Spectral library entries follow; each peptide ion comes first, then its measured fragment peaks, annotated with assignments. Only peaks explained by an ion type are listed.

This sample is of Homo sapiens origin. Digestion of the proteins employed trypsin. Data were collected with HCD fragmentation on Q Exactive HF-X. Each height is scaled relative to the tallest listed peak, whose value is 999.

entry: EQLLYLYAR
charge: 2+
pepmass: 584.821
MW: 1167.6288
Peak m/z	Int.	ion
84.045	122	imm E-H2O
86.097	999	imm L/I
101.071	77	imm Q
102.055	139	a1
136.076	185	imm Y
175.119	139	y1
199.179	91	LL-CO internal
227.174	35	LL internal
240.097	180	b2-H2O
241.080	35	b2-NH3
242.149	37	QL internal
246.154	27	y2
258.108	154	b2
277.153	28	LY internal
353.182	128	b3-H2O
371.191	41	b3
409.218	73	y3
466.263	31	b4-H2O
522.302	142	y4
685.365	261	y5
798.446	170	y6
911.534	169	y7
$$$$
Match probability: 99%

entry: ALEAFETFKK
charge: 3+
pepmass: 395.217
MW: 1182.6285
Peak m/z	Int.	ion
84.045	75	imm E-H2O
84.081	108	imm K-NH3
86.097	696	imm L/I
102.055	67	imm E
120.081	999	imm F
129.102	189	y1-H2O
130.086	50	y1-NH3
147.113	89	y1
157.133	331	a2
173.092	49	EA-CO internal
183.076	38	EA-H2O internal
185.128	77	b2
191.118	39	AF-CO internal
201.088	37	EA internal
219.112	18	AF internal
275.206	36	y2
276.171	25	FK internal
277.118	28	FE internal
400.222	28	y6(2+)
422.278	22	y3
435.742	20	y7(2+)
491.255	62	y8-H2O(2+)
523.326	52	y4
634.351	23	y5-H2O
652.367	51	y5
799.437	30	y6
870.473	25	y7
$$$$
Match probability: 99%

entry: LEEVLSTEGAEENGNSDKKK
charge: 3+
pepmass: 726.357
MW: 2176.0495
Peak m/z	Int.	ion
201.123	249	LS internal
215.138	999	a2
225.123	84	b2-H2O
229.118	171	EV internal
243.132	966	b2
259.092	178	EE internal
275.207	96	y2
358.160	144	EEV internal
372.174	568	b3
403.302	166	y3
443.249	106	a4
471.245	200	b4
638.810	167	y12(2+)
694.336	83	y13-H2O(2+)
703.332	146	y13(2+)
753.857	198	y14(2+)
788.365	93	y15-H2O(2+)
788.855	78	y15-NH3(2+)
797.366	762	y15(2+)
845.404	125	y16-NH3(2+)
853.907	586	y16(2+)
890.469	89	y8
903.439	271	y17(2+)
958.945	312	y18-H2O(2+)
959.466	161	y18-NH3(2+)
967.970	417	y18(2+)
1019.516	105	y9
1023.479	72	y19-H2O(2+)
1032.493	154	y19(2+)
1148.556	105	y10
1219.579	86	y11
1276.618	145	y12
1405.669	93	y13
1593.729	85	y15
$$$$
Match probability: 99%

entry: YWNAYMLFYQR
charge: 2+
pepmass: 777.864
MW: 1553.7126
Peak m/z	Int.	ion
120.081	542	imm F
136.076	999	imm Y
159.092	261	imm W
175.119	279	y1
233.165	280	LF-CO internal
261.159	264	LF internal
286.151	58	y2-NH3
301.129	93	WN internal
303.177	75	y2
322.155	467	a2
349.150	95	NAY internal
350.150	382	b2
464.193	159	b3
466.242	145	y3
535.231	94	b4
613.310	182	y4
726.396	175	y5
857.431	324	y6
1020.500	362	y7
1091.533	261	y8
1188.554	58	y9-NH3
1205.575	562	y9
$$$$
Match probability: 99%